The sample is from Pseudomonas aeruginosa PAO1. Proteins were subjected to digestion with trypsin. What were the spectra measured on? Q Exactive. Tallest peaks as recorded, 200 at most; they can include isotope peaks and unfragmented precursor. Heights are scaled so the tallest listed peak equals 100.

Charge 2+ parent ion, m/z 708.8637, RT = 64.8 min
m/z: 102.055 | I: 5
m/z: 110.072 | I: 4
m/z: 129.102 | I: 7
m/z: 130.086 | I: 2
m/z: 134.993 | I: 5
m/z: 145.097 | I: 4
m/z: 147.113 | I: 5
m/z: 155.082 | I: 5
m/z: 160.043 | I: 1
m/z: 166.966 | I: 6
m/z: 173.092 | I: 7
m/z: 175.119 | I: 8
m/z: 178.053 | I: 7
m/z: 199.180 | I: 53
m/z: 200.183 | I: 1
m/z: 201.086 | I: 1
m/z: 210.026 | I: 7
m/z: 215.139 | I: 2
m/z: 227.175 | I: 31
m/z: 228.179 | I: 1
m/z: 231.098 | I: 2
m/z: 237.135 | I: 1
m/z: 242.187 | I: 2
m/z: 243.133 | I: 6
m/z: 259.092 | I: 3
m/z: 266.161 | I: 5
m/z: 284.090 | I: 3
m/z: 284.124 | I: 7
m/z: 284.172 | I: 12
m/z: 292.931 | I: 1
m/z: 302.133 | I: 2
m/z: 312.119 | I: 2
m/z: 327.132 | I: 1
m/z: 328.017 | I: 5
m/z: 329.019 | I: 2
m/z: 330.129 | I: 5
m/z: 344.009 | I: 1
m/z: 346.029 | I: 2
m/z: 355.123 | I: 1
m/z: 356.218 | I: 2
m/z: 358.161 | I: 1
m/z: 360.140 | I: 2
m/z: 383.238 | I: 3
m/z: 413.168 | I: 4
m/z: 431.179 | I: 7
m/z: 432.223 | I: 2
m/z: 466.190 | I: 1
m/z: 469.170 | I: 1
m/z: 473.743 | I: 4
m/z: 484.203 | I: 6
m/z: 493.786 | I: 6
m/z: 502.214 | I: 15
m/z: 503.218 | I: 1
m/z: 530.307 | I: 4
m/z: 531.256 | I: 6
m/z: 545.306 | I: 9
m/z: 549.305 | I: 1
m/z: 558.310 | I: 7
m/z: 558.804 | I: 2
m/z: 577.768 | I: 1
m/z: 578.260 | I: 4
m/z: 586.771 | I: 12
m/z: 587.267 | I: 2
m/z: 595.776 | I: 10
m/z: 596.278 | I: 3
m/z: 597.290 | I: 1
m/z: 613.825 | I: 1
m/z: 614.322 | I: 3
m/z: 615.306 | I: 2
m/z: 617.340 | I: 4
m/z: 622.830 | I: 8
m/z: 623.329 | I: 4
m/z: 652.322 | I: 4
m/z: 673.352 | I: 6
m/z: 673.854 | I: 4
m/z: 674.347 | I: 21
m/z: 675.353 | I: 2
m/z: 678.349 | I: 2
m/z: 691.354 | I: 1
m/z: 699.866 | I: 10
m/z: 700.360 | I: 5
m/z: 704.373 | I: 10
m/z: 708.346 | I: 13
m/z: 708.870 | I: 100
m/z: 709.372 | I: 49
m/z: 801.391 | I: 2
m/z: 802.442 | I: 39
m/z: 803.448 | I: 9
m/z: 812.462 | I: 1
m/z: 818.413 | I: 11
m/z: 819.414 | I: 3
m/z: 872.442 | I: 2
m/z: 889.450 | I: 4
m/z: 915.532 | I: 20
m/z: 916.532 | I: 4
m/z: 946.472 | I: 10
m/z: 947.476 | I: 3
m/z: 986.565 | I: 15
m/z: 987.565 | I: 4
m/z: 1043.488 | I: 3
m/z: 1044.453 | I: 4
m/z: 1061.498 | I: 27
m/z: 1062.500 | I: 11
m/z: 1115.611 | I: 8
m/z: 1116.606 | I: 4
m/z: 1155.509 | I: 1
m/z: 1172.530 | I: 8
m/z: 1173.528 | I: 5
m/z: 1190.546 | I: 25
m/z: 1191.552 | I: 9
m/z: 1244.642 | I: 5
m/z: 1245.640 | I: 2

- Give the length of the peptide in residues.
  Peptide length = 13 residues.

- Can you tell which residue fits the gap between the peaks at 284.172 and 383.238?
  Between the peaks lies a gap of 99.066, matching valine (V), for which the residue mass is 99.068.

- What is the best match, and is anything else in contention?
  LLEN[+0.9840]GANSSFVHK
Estimated probability: 99%

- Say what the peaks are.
  102.055  E immonium
110.072  H immonium
129.102  y1-H2O
130.086  y1-NH3
147.113  y1
199.180  a2
200.183  a2 13C
215.139  int LE-CO
227.175  b2
228.179  b2 13C
237.135  int VH
243.133  int LE
266.161  y2-H2O
284.172  y2
356.218  b3
358.161  int LEN[+0.9840]
383.238  y3
473.743  y9++
530.307  y4
531.256  y10++
586.771  y11-H2O++
595.776  y11++
596.278  y11++ 13C
617.340  y5
652.322  y12++
699.866  parent-H2O++
704.373  y6
801.391  y7-NH3
818.413  y7
819.414  y7 13C
889.450  y8
946.472  y9
947.476  y9 13C
1043.488  y10-H2O
1061.498  y10
1062.500  y10 13C
1172.530  y11-H2O
1173.528  y11-H2O 13C
1190.546  y11
1191.552  y11 13C

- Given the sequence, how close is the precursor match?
  Against the calculated m/z of 708.8595, the error is +5.9 ppm.

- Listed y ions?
  y1, y2, y3, y4, y5, y6, y7, y8, y9, y10, y11 and y12.